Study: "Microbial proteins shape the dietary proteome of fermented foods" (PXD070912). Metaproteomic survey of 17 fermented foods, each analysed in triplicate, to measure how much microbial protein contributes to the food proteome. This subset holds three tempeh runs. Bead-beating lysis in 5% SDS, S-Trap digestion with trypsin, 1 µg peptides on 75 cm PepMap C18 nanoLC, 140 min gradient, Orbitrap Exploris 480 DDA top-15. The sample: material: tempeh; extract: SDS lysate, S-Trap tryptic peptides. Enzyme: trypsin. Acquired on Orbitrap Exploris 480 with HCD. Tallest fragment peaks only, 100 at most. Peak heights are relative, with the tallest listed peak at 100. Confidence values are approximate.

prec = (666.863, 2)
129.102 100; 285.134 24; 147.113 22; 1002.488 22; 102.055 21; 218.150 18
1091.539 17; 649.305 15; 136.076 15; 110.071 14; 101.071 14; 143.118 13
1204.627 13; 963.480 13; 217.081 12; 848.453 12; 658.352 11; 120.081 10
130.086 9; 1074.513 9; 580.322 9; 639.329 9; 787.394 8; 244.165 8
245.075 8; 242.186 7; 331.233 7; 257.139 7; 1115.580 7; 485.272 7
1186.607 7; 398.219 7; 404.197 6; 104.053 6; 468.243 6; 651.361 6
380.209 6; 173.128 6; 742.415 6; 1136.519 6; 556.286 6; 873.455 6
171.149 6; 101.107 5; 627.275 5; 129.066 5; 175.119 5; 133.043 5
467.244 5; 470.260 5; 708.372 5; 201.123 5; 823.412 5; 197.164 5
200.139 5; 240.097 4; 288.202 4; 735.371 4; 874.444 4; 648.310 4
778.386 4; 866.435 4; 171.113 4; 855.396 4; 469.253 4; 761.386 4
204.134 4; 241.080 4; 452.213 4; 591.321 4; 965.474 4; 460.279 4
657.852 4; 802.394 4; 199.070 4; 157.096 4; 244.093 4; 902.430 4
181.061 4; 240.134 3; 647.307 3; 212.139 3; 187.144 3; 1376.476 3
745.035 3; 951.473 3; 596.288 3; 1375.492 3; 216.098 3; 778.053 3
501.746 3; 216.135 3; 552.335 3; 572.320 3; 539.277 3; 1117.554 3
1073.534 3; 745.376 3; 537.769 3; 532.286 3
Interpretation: KLQDGSLMEIAK
P(correct): 0.99
Matched intensity: 49%
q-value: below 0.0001
Measured neutral mass: 1331.711 Da
Residues whose order the peaks leave open: G5-L7
Peak assignments: 129.10 is y1-H2O | 147.11 is y1 | 1002.49 is b9 | 102.06 is imm. E | 218.15 is y2 | 1091.54 is y10 | 101.07 is imm. Q | 1204.63 is y11 | 963.48 is y9 | 848.45 is y8 | 658.35 is precursor-NH3^2 | 130.09 is y1-NH3 | 1074.51 is y10-NH3 | 242.19 is b2 | 331.23 is y3 | 1115.58 is b10 | 485.27 is b4 | 1186.61 is b11 | 104.05 is imm. M | 468.24 is b4-NH3 | 742.42 is b7 | 873.46 is b8 | 101.11 is a1 | 201.12 is y2-NH3 | 200.14 is y2-H2O | 591.32 is y5 | 460.28 is y4 | 657.85 is precursor-H2O^2 | 501.75 is b9^2 | 1073.53 is y10-H2O | 537.77 is y10-NH3^2